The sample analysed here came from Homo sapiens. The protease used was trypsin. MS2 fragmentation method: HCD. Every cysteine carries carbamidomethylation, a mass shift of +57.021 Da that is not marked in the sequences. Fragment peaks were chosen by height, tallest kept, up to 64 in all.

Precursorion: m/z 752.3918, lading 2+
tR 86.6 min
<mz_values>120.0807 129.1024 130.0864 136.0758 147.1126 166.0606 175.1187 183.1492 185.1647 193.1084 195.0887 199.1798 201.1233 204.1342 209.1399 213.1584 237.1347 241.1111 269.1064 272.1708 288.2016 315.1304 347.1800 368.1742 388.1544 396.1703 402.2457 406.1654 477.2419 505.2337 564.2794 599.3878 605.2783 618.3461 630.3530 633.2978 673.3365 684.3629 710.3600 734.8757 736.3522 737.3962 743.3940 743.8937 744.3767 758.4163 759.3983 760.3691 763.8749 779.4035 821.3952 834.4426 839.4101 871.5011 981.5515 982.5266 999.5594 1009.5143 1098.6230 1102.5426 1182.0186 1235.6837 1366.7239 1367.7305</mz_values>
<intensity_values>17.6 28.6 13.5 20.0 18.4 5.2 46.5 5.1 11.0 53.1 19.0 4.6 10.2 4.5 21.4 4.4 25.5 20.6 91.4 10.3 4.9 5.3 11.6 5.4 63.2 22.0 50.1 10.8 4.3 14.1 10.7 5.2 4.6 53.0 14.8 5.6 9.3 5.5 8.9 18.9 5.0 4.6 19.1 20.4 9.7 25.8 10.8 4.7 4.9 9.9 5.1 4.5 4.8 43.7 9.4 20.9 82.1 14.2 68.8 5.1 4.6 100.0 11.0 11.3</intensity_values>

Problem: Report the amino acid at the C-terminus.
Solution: R = arginine.

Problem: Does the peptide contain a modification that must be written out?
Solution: No, none to report.

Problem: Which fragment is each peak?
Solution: y1+ 175.12 | y2+ 288.20 | y3+ 402.25 | y5+ 630.35 | y6+ 758.42 | y7+ 871.50 | y8+ 999.56 | y9+ 1098.62 | y10+ 1235.68 | y10++ 618.35 | y11+ 1366.72 | b2+ 269.11 | b3+ 406.17 | b4+ 505.23 | b5+ 633.30 | b9+ 1102.54 | y8-H2O+ 981.55 | y8-NH3+ 982.53 | b3-H2O+ 388.15 | a2+ 241.11 | a4+ 477.24 | precursor-H2O++ 743.39 | internal-HV-CO 209.14 | internal-HV 237.13 | internal-MHV 368.17 | precursor-H2O++ 13C 743.89 | y11+ 13C 1367.73

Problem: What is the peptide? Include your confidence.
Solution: HMHVQLQLDNLR
Assignment confidence: 0.99

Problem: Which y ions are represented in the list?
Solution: y1, y2, y3, y5, y6, y7, y8, y9, y10 and y11.

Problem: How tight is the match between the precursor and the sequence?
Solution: The mass error is -5.7 ppm, as the calculated m/z is 752.3961.

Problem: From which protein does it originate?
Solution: Kinesin-like protein KIF15 (KIF15, Q9NS87), residues 839 to 850.

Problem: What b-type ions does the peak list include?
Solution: b2, b3, b4, b5 and b9.